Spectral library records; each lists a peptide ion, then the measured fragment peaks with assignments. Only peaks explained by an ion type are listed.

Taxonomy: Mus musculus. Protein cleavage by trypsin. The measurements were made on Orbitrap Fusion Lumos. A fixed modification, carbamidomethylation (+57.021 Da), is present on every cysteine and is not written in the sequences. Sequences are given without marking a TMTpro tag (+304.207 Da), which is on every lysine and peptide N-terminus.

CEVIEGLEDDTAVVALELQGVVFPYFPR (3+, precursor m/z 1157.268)
1734.955; 11 <y15>
1636.762; 9 <b12>
1635.887; 17 <y14>
1618.757; 41 <b12-H2O>
1565.730; 35 <b11>
1564.849; 15 <y13>
1547.720; 15 <b11-H2O>
1464.682; 11 <b10>
1451.765; 23 <y12>
1349.653; 12 <b9>
1322.722; 27 <y11>
1234.628; 34 <b8>
1209.638; 30 <y10>
1105.586; 79 <b7>
1081.580; 62 <y9>
1024.559; 12 <y8>
992.502; 87 <b6>
935.481; 80 <b5>
925.491; 33 <y7>
826.423; 49 <y6>
806.438; 100 <b4>
693.355; 68 <b3>
679.355; 77 <y5>
665.362; 9 <a3>
662.328; 5 <y5-NH3>
594.287; 25 <b2>
465.245; 9 <b1>
419.240; 12 <y3>
408.191; 15 <internal-FPY>
402.213; 12 <y3-NH3>
314.171; 5 <internal-ALE>
305.214; 15 <intact tag>
300.155; 9 <internal-IEG>
272.171; 26 <y2>
270.180; 5 <internal-AVV>
261.123; 14 <internal-PY>
255.145; 19 <y2-NH3>
245.128; 5 <internal-FP>
243.133; 14 <internal-IE>
242.149; 6 <internal-LQ>
233.128; 9 <internal-PY-CO>
185.128; 5 <internal-AL>
175.119; 19 <y1>
171.112; 6 <internal-GL>
143.118; 5 <internal-GL-CO>
136.075; 9 <imm. Y>
120.080; 8 <imm. F>
Reliability: 99%

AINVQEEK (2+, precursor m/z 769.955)
1163.656; 9 <y7>
1088.590; 13 <b7>
1050.574; 16 <y6>
959.544; 14 <b6>
936.529; 8 <y5>
837.462; 22 <y4>
830.504; 24 <b5>
820.435; 12 <y4-NH3>
819.449; 8 <y4-H2O>
709.404; 31 <y3>
702.446; 35 <b4>
691.396; 9 <y3-H2O>
674.452; 19 <a4>
603.378; 75 <b3>
580.362; 25 <y2>
575.383; 16 <a3>
562.350; 6 <y2-H2O>
489.335; 51 <b2>
461.340; 11 <a2>
451.319; 61 <y1>
376.251; 100 <b1>
348.256; 42 <a1>
342.176; 7 <internal-NVQ>
305.214; 84 <intact tag>
228.134; 12 <internal-IN>
Reliability: 99%

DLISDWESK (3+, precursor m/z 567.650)
848.467; 99 <b5>
830.456; 7 <b5-H2O>
733.441; 13 <b4>
715.430; 7 <b4-H2O>
667.394; 30 <y3>
649.383; 14 <y3-H2O>
646.409; 39 <b3>
618.413; 8 <a3>
538.351; 100 <y2>
533.325; 80 <b2>
505.330; 8 <a2>
451.320; 96 <y1>
420.241; 47 <b1>
305.214; 19 <intact tag>
159.091; 92 <imm. W>
Reliability: 99%

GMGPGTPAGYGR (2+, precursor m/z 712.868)
1063.495; 14 <y11>
932.456; 40 <y10>
915.428; 17 <y10-NH3>
875.434; 46 <y9>
805.417; 46 <b6>
787.407; 17 <b6-H2O>
777.422; 22 <a6>
704.370; 22 <b5>
620.313; 100 <y6>
603.287; 46 <y6-NH3>
550.296; 47 <b3>
493.275; 35 <b2>
465.280; 19 <a2>
452.224; 26 <y4>
435.198; 16 <y4-NH3>
389.181; 17 <internal-PAGY>
362.235; 47 <b1>
361.186; 42 <y7²⁺>
313.150; 12 <internal-GPGT>
305.213; 50 <intact tag>
232.140; 12 <y2>
226.118; 39 <internal-PAG>
215.113; 20 <y2-NH3>
212.102; 17 <internal-GPG>
175.118; 64 <y1>
158.092; 31 <y1-NH3>
136.075; 42 <imm. Y>
Reliability: 99%